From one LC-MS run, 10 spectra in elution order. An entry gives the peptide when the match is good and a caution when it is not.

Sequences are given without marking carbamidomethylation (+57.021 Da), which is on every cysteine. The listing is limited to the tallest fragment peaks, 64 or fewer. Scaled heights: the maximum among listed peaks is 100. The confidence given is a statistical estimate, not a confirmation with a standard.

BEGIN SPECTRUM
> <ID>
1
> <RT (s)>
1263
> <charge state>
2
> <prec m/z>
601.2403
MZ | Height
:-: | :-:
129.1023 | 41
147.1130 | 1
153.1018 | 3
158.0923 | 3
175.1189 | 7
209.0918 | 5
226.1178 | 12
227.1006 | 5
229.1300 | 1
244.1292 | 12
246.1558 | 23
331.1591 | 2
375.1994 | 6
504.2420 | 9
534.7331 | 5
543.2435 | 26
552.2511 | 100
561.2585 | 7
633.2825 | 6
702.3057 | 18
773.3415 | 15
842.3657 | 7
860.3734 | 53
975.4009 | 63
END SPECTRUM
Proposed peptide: KDSAS(+79.97)EEEAR, probability 0.99
Elemental formula: C43H73N14O24P; Explained intensity: 78%; Protein match: Cell growth-regulating nucleolar protein (LYAR, Q9NX58); Protein's organism: Homo sapiens; Observed mass: 1200.466 Da
Assignments: 552.2511 [precursor-H3PO4^2+], 975.4009 [y9-H3PO4], 860.3734 [y8-H3PO4], 246.1558 [y2], 702.3057 [y6-H3PO4], 773.3415 [y7-H3PO4], 226.1178 [b2-H2O], 244.1292 [b2], 504.2420 [y4], 175.1189 [y1], 633.2825 [y5], 375.1994 [y3], 227.1006 [b2-NH3], 158.0923 [y1-NH3], 331.1591 [b3], 229.1300 [y2-NH3]

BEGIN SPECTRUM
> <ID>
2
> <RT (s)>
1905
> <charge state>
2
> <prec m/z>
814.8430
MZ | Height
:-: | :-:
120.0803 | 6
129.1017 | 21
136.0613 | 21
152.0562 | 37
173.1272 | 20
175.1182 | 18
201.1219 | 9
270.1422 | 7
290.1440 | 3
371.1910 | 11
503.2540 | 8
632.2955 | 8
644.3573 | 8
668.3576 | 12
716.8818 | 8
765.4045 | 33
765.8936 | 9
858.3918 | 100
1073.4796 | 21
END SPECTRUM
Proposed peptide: TVS(+79.97)TSSQPEENVDR, probability 0.75; else TVSTS(+79.97)SQPEENVDR, probability 0.10; else TVST(+79.97)SSQPEENVDR, probability 0.10
The fragments leave the site open.
Protein match: Tyrosine-protein kinase ABL2 (ABL2, P42684); Protein's organism: Homo sapiens; Observed mass: 1627.671 Da
Assignments, assuming the first: 858.3918 [y7], 1073.4796 [y9], 173.1272 [a2], 175.1182 [y1], 371.1910 [b4-H3PO4], 201.1219 [b2], 503.2540 [y4], 632.2955 [y5], 270.1422 [b3-H3PO4], 290.1440 [y2]

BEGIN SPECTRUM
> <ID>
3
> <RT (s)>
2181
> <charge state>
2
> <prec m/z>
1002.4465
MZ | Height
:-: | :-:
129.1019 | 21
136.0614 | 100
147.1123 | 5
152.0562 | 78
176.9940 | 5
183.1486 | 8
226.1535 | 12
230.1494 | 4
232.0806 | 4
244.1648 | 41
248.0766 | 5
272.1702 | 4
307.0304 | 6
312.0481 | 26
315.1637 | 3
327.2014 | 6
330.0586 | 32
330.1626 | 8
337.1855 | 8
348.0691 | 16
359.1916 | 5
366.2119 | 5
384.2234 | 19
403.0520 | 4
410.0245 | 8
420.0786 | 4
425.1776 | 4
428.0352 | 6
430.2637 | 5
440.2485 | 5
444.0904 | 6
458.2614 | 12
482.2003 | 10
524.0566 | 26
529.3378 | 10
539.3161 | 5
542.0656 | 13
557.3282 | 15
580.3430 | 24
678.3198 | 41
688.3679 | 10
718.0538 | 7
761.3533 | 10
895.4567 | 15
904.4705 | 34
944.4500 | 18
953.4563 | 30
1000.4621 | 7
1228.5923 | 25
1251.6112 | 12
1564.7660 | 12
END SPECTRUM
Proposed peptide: KTEVVMNSQQT(+79.97)PVGT(+79.97)PK, probability 0.90; else KTEVVMNS(+79.97)QQTPVGT(+79.97)PK, probability 0.10
The fragments leave the site open.
Elemental formula: C78H136N22O33P2S; Explained intensity: 40%; Protein match: Paralemmin-1 (PALM, O75781); Protein's organism: Homo sapiens; Observed mass: 2002.878 Da
Assignments, assuming the first: 244.1648 [y2], 678.3198 [y6], 953.4563 [precursor-H3PO4^2+], 1228.5923 [b11-H3PO4], 580.3430 [y6-H3PO4], 129.1019 [y1-H2O], 384.2234 [y4-H3PO4], 557.3282 [b5], 226.1535 [y2-H2O], 458.2614 [b4], 688.3679 [b6], 761.3533 [y7-H3PO4], 482.2003 [y4], 330.1626 [TEV internal], 327.2014 [y3-H3PO4], 147.1123 [y1], 430.2637 [a4], 440.2485 [b4-H2O], 359.1916 [b3], 539.3161 [b5-H2O], 425.1776 [y3], 230.1494 [b2]

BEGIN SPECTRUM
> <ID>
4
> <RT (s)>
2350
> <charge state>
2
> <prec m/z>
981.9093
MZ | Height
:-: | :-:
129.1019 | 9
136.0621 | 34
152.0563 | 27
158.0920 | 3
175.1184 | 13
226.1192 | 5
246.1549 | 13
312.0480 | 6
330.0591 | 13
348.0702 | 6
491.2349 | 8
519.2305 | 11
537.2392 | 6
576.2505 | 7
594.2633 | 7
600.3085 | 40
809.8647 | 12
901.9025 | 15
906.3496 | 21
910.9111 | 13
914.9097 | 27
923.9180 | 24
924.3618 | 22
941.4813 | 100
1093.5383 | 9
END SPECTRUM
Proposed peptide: EVGGGHGCTS(+79.97)PPFPQEAR, probability 0.85
Elemental formula: C79H120N25O30PS; Explained intensity: 50%; Protein match: Protein lin-28 homolog B (LIN28B, Q6ZN17); Protein's organism: Homo sapiens; Observed mass: 1961.804 Da
Assignments: 941.4813 [y8], 600.3085 [y5], 924.3618 [b10-H3PO4], 246.1549 [y2], 175.1184 [y1], 519.2305 [b6-H2O], 576.2505 [b7-H2O], 594.2633 [b7], 537.2392 [b6], 226.1192 [PQ internal], 158.0920 [y1-NH3]

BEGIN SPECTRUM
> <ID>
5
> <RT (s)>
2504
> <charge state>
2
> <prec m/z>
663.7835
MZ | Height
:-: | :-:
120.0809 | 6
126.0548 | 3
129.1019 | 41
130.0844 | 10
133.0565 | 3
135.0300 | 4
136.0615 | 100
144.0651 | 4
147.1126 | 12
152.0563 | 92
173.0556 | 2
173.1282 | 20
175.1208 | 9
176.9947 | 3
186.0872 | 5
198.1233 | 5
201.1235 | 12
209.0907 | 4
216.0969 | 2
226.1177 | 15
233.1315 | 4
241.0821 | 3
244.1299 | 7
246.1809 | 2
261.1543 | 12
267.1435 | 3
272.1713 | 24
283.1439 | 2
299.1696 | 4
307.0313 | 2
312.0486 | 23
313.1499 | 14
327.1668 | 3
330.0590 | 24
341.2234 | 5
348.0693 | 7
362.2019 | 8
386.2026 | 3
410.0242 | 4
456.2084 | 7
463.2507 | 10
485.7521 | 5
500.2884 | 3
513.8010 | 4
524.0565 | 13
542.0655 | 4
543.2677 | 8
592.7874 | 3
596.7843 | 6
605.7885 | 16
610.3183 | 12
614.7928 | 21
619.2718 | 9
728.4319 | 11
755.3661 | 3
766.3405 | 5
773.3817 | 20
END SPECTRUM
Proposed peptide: (+42.01)-TDS(+79.97)KYFTTNK, probability 0.99
Elemental formula: C55H84N13O23P; Explained intensity: 30%; Protein match: AP-2 complex subunit beta (AP2B1, P63010); Protein's organism: Homo sapiens; Observed mass: 1325.552 Da
Assignments: 129.1019 [y1-H2O], 614.7928 [precursor-H3PO4^2+], 773.3817 [y6], 147.1126 [y1], 261.1543 [y2], 610.3183 [y5], 463.2507 [y4], 130.0844 [y1-NH3], 619.2718 [b5-H3PO4], 543.2677 [y9-H3PO4^2+], 362.2019 [y3], 244.1299 [y2-NH3], 456.2084 [b4-H3PO4], 120.0809 [imm F], 485.7521 [y8-H3PO4^2+], 766.3405 [b6-H3PO4], 144.0651 [b1], 241.0821 [b2-H2O], 755.3661 [y6-H2O]

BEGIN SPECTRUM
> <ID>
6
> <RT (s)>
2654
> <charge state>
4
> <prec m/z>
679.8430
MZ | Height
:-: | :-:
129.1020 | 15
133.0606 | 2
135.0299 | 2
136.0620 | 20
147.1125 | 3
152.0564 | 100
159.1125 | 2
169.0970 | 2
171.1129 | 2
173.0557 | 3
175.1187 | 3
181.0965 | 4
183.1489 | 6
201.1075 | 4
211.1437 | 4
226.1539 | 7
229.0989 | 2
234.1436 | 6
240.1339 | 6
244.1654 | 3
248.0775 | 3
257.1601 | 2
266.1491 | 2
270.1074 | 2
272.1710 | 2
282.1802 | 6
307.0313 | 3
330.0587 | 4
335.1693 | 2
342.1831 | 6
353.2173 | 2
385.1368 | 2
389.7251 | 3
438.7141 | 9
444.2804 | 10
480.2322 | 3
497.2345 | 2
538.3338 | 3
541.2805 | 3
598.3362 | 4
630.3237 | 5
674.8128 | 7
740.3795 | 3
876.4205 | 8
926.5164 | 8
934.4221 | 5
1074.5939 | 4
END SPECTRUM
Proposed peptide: MPLAQKPALAPKPTSQT(+79.97)PPAS(+79.97)PLSK, probability 0.75; else MPLAQKPALAPKPTS(+79.97)QTPPAS(+79.97)PLSK, probability 0.10
The fragments leave the site open.
Protein match: Capping protein-inhibiting regulator of actin dynamics (CRACD, Q6ZU35); Protein's organism: Homo sapiens; Observed mass: 2715.343 Da
Assignments, assuming the first: 129.1020 [y1-H2O], 444.2804 [y4], 438.7141 [y8^2+], 876.4205 [y8], 342.1831 [b3], 234.1436 [y2], 201.1075 [a2], 389.7251 [y8-H3PO4^2+], 541.2805 [b5], 480.2322 [y9-H3PO4^2+], 147.1125 [y1], 229.0989 [b2]

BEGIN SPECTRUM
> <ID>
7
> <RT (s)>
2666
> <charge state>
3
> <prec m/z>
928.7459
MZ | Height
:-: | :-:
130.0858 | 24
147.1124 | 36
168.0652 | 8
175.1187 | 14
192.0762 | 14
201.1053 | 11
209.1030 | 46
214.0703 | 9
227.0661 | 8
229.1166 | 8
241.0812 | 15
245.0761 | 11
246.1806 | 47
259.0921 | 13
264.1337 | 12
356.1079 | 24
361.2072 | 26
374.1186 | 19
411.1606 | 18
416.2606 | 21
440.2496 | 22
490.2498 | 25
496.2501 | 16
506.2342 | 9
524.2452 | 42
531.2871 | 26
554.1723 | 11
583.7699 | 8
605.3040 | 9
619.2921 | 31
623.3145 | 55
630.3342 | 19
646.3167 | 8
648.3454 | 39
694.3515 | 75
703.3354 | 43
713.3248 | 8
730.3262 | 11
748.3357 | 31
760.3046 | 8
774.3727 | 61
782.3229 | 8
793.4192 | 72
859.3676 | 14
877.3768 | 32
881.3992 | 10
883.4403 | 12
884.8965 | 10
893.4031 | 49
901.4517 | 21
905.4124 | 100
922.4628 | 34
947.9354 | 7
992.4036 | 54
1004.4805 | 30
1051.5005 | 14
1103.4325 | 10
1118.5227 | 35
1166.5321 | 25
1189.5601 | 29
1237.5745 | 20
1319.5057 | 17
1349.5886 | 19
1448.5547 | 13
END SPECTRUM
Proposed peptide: AHPLTQPSS(+79.97)PPNQCANVMAGDDQIR, probability 0.80; else AHPLTQPS(+79.97)SPPNQCANVMAGDDQIR, probability 0.15
The fragments leave the site open.
Protein match: Methylcytosine dioxygenase TET1 (TET1, Q8NFU7); Protein's organism: Homo sapiens; Observed mass: 2783.216 Da
Assignments, assuming the first: 905.4124 [y8], 774.3727 [y7], 893.4031 [y16^2+], 209.1030 [b2], 703.3354 [y6], 648.3454 [b6], 1118.5227 [y10], 1004.4805 [y9], 1189.5601 [y11], 531.2871 [y4], 440.2496 [PLTQ internal], 416.2606 [y3], 901.4517 [b9-H3PO4], 630.3342 [b6-H2O], 1349.5886 [y12], 175.1187 [y1], 730.3262 [y13-H2O^2+], 884.8965 [y16-NH3^2+], 605.3040 [b12-H3PO4^2+], 646.3167 [y5]

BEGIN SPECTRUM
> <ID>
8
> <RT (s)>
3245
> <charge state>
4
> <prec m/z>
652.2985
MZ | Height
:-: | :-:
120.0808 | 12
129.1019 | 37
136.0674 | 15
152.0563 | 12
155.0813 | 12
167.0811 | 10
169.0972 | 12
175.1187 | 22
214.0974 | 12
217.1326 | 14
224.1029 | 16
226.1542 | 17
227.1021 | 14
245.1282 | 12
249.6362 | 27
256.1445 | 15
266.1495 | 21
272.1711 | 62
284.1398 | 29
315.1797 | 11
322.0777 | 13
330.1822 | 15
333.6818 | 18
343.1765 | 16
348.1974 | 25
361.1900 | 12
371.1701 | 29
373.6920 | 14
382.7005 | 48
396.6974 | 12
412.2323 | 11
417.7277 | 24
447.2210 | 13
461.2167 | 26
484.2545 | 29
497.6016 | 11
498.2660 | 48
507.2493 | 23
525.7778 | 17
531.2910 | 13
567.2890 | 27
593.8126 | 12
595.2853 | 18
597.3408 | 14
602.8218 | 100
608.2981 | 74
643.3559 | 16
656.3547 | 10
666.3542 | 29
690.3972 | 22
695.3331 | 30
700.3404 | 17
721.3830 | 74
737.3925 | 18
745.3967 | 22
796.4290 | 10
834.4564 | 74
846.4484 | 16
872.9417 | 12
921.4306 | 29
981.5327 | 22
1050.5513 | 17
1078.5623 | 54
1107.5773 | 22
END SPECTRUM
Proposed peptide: KPS(+79.97)PSESPEPWKPFPAVS(+79.97)PEPR, probability 0.55; else KPSPSES(+79.97)PEPWKPFPAVS(+79.97)PEPR, probability 0.25; else KPSPS(+79.97)ESPEPWKPFPAVS(+79.97)PEPR, probability 0.20
The fragments leave the site open.
Protein match: Chromosome alignment-maintaining phosphoprotein 1 (CHAMP1, Q96JM3); Protein's organism: Homo sapiens; Observed mass: 2605.165 Da
Assignments, assuming the first: 608.2981 [b6-H3PO4], 272.1711 [y2], 1078.5623 [y10-H3PO4], 498.2660 [y4], 695.3331 [b7-H3PO4], 284.1398 [PW internal], 921.4306 [b9-H3PO4], 666.3542 [y6-H3PO4], 567.2890 [y5-H3PO4], 249.6362 [y4^2+], 461.2167 [b9-H3PO4^2+], 417.7277 [y8-H3PO4^2+], 745.3967 [y13-H3PO4^2+], 175.1187 [y1], 737.3925 [y7-H3PO4], 333.6818 [y6-H3PO4^2+], 226.1542 [b2], 256.1445 [PW-CO internal], 217.1326 [PF-CO internal], 227.1021 [PE internal], 120.0808 [imm F], 245.1282 [PF internal], 872.9417 [b16-H3PO4^2+], 169.0972 [PA internal], 396.6974 [b8-H3PO4^2+], 412.2323 [PWK internal], 315.1797 [WK internal], 656.3547 [PWKPF internal]

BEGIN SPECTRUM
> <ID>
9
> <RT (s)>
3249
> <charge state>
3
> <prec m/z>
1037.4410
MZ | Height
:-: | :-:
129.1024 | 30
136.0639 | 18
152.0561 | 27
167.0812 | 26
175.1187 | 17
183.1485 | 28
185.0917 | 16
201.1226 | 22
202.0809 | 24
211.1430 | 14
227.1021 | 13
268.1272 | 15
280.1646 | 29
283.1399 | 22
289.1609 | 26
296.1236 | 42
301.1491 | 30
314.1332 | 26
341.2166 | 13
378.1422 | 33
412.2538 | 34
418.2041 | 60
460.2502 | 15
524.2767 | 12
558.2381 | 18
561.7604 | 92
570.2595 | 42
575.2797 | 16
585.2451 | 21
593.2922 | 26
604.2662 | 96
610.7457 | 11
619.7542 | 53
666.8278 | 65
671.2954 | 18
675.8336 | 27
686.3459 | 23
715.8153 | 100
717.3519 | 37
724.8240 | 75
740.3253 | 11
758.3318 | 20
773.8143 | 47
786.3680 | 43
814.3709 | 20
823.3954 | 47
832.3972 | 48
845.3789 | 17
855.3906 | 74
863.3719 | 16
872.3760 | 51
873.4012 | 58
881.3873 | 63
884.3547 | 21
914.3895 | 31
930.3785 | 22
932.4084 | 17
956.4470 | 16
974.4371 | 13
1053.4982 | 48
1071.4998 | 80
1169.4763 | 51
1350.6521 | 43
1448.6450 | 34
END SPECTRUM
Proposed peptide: NSVDTATSSSLSTPSEPLS(+79.97)PTSS(+79.97)LGEERN, probability 0.98
Elemental formula: C119H198N34O59P2; Explained intensity: 55%; Protein match: Glycogen [starch] synthase, muscle (GYS1, P13807); Protein's organism: Homo sapiens; Observed mass: 3109.301 Da
Assignments: 604.2662 [y5], 1071.4998 [y10-H3PO4], 724.8240 [y13-H3PO4^2+], 881.3873 [y16-H3PO4^2+], 418.2041 [y3], 873.4012 [y8-H3PO4], 619.7542 [y11-H3PO4^2+], 1169.4763 [y10], 773.8143 [y13^2+], 786.3680 [y7-H3PO4], 296.1236 [PSE-H2O internal], 570.2595 [b6-H2O], 717.3519 [y6], 1448.6450 [y13-H3PO4], 378.1422 [PLS(+79.97) internal], 301.1491 [b3], 183.1485 [PL-CO internal], 289.1609 [y2], 314.1332 [PSE internal], 167.0812 [PS-H2O internal], 202.0809 [b2], 201.1226 [SL internal], 930.3785 [y16^2+], 283.1399 [b3-H2O], 585.2451 [y10^2+], 884.3547 [y7], 758.3318 [b8-H2O], 671.2954 [b7-H2O], 932.4084 [b10-H2O], 185.0917 [PS internal], 863.3719 [b9], 211.1430 [PL internal], 227.1021 [EP internal], 974.4371 [y9-H3PO4]

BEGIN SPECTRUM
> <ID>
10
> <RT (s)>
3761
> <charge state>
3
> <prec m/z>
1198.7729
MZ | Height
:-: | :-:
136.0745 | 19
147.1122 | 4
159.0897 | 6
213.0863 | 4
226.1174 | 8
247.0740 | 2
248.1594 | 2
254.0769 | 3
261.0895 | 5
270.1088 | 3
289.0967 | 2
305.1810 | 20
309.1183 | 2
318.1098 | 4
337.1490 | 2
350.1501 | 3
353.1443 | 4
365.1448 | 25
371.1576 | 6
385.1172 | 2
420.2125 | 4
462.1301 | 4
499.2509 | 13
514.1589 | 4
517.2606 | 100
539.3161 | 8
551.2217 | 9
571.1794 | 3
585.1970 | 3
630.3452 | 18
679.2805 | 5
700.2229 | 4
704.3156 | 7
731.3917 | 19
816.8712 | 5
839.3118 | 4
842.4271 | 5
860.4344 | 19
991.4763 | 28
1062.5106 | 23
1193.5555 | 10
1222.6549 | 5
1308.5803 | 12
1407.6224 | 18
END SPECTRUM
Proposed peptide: NSYWQCSECDQAGSS(+79.97)DMEADMAMETLPDGTK, probability 0.35; else NSYWQCSECDQAGS(+79.97)SDMEADMAMETLPDGTK, probability 0.35; else NSYWQCS(+79.97)ECDQAGSSDMEADMAMETLPDGTK, probability 0.30
The fragments leave the site open.
Protein match: PHD finger protein 14 (PHF14, O94880); Protein's organism: Homo sapiens; Observed mass: 3593.297 Da
Assignments, assuming the first: 517.2606 [y5], 991.4763 [y9], 365.1448 [b3], 1062.5106 [y10], 305.1810 [y3], 860.4344 [y8], 136.0745 [imm Y], 731.3917 [y7], 630.3452 [y6], 499.2509 [y5-H2O], 1308.5803 [y12], 1193.5555 [y11], 551.2217 [b4], 159.0897 [imm W], 371.1576 [PDGT internal], 679.2805 [b5], 842.4271 [y8-H2O], 261.0895 [ME internal], 147.1122 [y1], 213.0863 [PD internal], 839.3118 [b6], 318.1098 [ADM internal], 420.2125 [y4], 350.1501 [YW internal], 270.1088 [PDG internal], 337.1490 [a3], 247.0740 [DM internal], 248.1594 [y2], 289.0967 [QC internal]

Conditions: Derived from Homo sapiens. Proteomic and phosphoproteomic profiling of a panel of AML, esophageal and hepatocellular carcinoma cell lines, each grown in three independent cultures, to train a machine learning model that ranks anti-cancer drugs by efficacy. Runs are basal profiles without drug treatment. Proteins were digested with trypsin. Instrument: Q Exactive Plus.